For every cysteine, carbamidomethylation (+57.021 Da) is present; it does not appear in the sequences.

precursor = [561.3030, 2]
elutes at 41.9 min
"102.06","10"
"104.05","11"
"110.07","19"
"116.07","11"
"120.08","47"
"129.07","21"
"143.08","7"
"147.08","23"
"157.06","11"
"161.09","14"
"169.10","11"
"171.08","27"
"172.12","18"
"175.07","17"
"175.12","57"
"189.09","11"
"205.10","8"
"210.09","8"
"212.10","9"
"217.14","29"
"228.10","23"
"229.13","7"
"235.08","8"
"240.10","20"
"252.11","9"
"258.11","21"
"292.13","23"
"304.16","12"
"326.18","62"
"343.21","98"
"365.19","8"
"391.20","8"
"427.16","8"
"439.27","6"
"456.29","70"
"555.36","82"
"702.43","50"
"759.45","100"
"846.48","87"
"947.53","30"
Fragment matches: [(120.08, "imm F"), (147.08, "a2"), (157.06, "b2-H2O"), (161.09, "internal-ST-CO"), (169.10, "internal-PA"), (171.08, "internal-ST-H2O"), (175.07, "b2"), (175.12, "y1"), (189.09, "internal-ST"), (205.10, "internal-GF"), (229.13, "y2-NH3"), (258.11, "b3-H2O"), (292.13, "internal-SGF"), (304.16, "internal-GFV"), (326.18, "y3-NH3"), (343.21, "y3"), (391.20, "internal-SGFV"), (439.27, "y4-NH3"), (456.29, "y4"), (555.36, "y5"), (702.43, "y6"), (759.45, "y7"), (846.48, "y8"), (947.53, "y9")]
Proposed peptides:
1. SSTSGFVIPAR (high, 99%)
Matched intensity: 80%
Bonds covered: 8 of 10
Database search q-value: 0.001
Precursor neutral mass: 1120.591 Da

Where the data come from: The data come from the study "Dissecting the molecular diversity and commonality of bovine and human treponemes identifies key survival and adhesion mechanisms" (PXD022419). Peptides were produced with trypsin as the protease. Acquired on Q Exactive.